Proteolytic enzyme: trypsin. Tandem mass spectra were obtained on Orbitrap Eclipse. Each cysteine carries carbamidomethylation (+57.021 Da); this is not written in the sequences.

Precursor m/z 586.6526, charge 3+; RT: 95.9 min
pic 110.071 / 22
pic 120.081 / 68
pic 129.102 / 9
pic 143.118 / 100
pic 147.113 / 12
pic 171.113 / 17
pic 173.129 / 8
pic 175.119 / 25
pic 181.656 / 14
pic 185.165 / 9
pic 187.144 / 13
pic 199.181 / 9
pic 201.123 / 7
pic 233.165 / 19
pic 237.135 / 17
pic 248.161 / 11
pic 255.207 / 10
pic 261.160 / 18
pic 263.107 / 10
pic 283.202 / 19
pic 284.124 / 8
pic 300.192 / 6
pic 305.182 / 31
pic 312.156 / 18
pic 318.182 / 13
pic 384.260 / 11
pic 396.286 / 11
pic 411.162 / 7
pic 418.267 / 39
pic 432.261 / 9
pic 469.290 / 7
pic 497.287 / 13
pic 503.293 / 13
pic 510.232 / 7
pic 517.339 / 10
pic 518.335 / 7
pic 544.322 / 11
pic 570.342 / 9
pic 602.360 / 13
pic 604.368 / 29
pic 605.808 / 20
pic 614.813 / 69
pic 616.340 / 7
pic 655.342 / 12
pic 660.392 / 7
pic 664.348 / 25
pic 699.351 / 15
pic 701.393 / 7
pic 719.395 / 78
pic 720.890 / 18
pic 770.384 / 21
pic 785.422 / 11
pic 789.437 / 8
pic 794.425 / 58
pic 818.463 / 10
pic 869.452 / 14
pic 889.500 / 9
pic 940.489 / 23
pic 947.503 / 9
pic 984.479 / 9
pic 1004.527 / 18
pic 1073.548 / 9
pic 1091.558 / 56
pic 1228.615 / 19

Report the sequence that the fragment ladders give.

The neutral mass is 1756.936 Da for the 3+ precursor at m/z 586.6526.

From the C-terminus, the y series, with water plus one proton (19.018) as its origin:
y1 147.113: +128.095 = K
y2 248.161: +101.048 = T
y3 305.182: +57.021 = G
y4 418.267: +113.085 = L/I
y5 517.339: +99.072 = V
y6 604.368: +87.029 = S
y7 719.395: +115.027 = D
y8 818.463: +99.068 = V
y9 889.500: +71.037 = A
y10 1004.527: +115.027 = D
y11 1091.558: +87.031 = S
y12 1228.615: +137.057 = H
Last y -> MH+ (whole peptide): 529.33 = unidentified residues

b ladder, read from the N-terminal end, beginning with a proton (1.007):
b2 171.113: +170.106 = a gap that could be A + V, or G + L/I
b3 318.182: +147.069 = F
b ion 869.452: +551.270 = unidentified residues
b ion 940.489: +71.037 = A

Joining the ladders at b 318.182 and y 1228.615: 212.15 = a gap that could be L/I + V

So far the sequence reads <170.106>F<212.15>HSDAVDSVLGTK, with masses in place of the unread parts. L stands for leucine or isoleucine, which have the same mass.

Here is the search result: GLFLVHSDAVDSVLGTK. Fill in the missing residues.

GL weighs 170.106, for the gap of 170.106.
LV weighs 212.152, for the gap of 212.15.
Peptide mass: 1756.936 Da (calculated).

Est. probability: 99%
Labelled peaks: y1 (147.113), y2 (248.161), y3 (305.182), y4 (418.267), y5 (517.339), y6 (604.368), y7 (719.395), y8 (818.463), y9 (889.500), y10 (1004.527), y11 (1091.558), y12 (1228.615), y12++ (614.813), y13++ (664.348), y14++ (720.890), y15++ (794.425), b2 (171.113), b3 (318.182), b8 (869.452), b9 (940.489), y1-H2O (129.102), y4-NH3++ (201.123), y11-H2O (1073.548), y12-H2O++ (605.808), y13-H2O++ (655.342), y15-H2O++ (785.422), a2 (143.118), internal-LF-CO (233.165), internal-VH (237.135), internal-LF (261.160), internal-SVL (300.192), internal-HSDA (411.162), internal-FLVH (497.287), imm H (110.071), imm F (120.081)